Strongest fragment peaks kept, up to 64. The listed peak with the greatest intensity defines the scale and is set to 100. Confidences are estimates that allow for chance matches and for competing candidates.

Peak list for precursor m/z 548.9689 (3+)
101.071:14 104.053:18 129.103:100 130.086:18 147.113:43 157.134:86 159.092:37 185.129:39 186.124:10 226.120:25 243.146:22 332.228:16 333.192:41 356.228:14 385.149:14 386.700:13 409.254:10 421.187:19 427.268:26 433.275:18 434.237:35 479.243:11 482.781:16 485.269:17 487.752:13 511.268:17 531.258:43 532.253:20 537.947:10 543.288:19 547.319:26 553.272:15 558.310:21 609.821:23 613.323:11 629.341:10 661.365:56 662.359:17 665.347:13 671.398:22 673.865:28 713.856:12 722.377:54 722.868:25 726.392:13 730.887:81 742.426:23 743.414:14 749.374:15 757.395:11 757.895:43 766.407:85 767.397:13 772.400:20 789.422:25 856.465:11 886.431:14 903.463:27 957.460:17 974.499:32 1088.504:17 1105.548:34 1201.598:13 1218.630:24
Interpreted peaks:
101.07  imm. Q
104.05  imm. M
129.10  y1-H2O
130.09  y1-NH3
147.11  y1
157.13  a2
185.13  b2
186.12  int GK
243.15  int NK
332.23  y3
356.23  int NKL
386.70  y7-NH3++
409.25  b4-H2O
427.27  b4
433.28  y4
479.24  y9-NH3++
487.75  y9++
543.29  p-NH3+++
547.32  y5
553.27  y10++
609.82  y11++
661.37  y6
665.35  y12-NH3++
671.40  b6
673.87  y12++
722.38  y13-NH3++
730.89  y13++
742.43  b7
757.40  y14-H2O++
757.90  y14-NH3++
766.41  y14++
772.40  y7-NH3
789.42  y7
856.47  b8
886.43  y8-NH3
903.46  y8
957.46  y9-NH3
974.50  y9
1088.50  y10-NH3
1105.55  y10
1201.60  y11-NH3
1218.63  y11
Sequence: LANKLMANQNNTGKK
Probability correct: 0.99
Molecular formula: C68H121N23O22S
Calculated monoisotopic mass: 1643.8777 Da
Precursor error: +4.3 ppm
Explained intensity: 73%
Bond coverage: 13 of 14
Source protein: Small ribosomal subunit protein uS7 (rps7, Q6LXI3)

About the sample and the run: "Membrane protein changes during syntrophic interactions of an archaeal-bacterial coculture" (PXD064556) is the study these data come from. Organisms in this study: Nitratidesulfovibrio vulgaris str. Hildenborough and Methanococcus maripaludis S2. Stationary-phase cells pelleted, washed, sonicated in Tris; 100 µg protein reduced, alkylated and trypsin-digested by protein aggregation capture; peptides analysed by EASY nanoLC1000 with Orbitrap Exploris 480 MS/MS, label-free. Sample details: treatment: monoculture; material: whole cells; medium: CCMA medium, anaerobic, 37 °C; time: stationary phase. Protease for the digest: trypsin. Fragment spectra were generated by HCD and measured on Orbitrap Exploris 480.